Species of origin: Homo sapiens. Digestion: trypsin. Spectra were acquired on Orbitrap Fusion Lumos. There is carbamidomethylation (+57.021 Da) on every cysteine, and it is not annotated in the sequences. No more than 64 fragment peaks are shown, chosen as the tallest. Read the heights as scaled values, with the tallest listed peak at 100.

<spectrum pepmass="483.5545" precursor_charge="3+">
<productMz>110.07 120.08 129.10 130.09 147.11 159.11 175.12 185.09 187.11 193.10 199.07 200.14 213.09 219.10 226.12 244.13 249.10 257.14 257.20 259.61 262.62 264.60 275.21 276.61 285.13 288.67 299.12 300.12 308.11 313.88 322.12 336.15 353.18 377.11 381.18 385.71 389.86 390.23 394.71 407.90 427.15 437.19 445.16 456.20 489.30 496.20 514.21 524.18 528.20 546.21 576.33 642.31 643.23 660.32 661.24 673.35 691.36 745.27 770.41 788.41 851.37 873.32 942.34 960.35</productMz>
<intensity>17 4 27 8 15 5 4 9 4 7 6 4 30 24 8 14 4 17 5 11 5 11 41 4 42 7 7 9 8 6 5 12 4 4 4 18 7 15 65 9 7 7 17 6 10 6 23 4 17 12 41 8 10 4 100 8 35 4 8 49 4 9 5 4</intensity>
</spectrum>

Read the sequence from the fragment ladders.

From precursor m/z 483.5545 and charge 3+, the neutral mass comes to 1447.642 Da.

Here is the y series, read from the C-terminus and starting from water plus a proton (19.018):
y1 147.11: +128.09 = K
y2 275.21: +128.10 = K
y3 390.23: +115.02 = D
y4 489.30: +99.07 = V
y5 576.33: +87.03 = S
y6 691.36: +115.03 = D
y7 788.41: +97.05 = P
The whole peptide (MH+) lies 660.24 above the last y ion, matching a gap, not read here

Reading from the N-terminal end, the b series starts at a proton (1.007):
b2 285.13: +284.12 = a mass that would fit F + H
b3 445.16: +160.03 = C(+57.02)
b4 546.21: +101.05 = T
b5 661.24: +115.03 = a gap consistent with D
b7 873.32: +212.08 = a mass that would fit D + P
b8 960.35: +87.03 = S

Reading, N- to C-terminus: <gap 284.12>CT<gap 115.03>PDSVDKK (unresolved stretches are given as masses).

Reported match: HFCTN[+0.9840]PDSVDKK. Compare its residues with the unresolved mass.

284.12 = HF (calculated 284.127)
115.03 = N[+0.9840] (calculated 115.027)
The peptide's calculated mass is 1447.640 Da.

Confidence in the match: secure
Fragment matches:
  110.07 imm(H)
  120.08 imm(F)
  129.10 y1-18
  130.09 y1-17
  147.11 y1
  185.09 internal N[+0.9840]P-28
  187.11 y3-17^2
  213.09 internal N[+0.9840]P
  244.13 internal DK
  257.14 a2
  257.20 y2-18
  264.60 b4-18^2
  275.21 y2
  285.13 b2
  288.67 y5^2
  300.12 internal PDS
  308.11 internal FC
  322.12 b5-18^2
  377.11 internal CTN[+0.9840]
  385.71 y7-18^2
  390.23 y3
  394.71 y7^2
  427.15 b3-18
  445.16 b3
  489.30 y4
  514.21 internal PDSVD
  524.18 internal FCTN[+0.9840]
  528.20 b4-18
  546.21 b4
  576.33 y5
  642.31 internal PDSVDK
  643.23 b5-18
  661.24 b5
  673.35 y6-18
  691.36 y6
  770.41 y7-18
  788.41 y7
  873.32 b7
  942.34 b8-18
  960.35 b8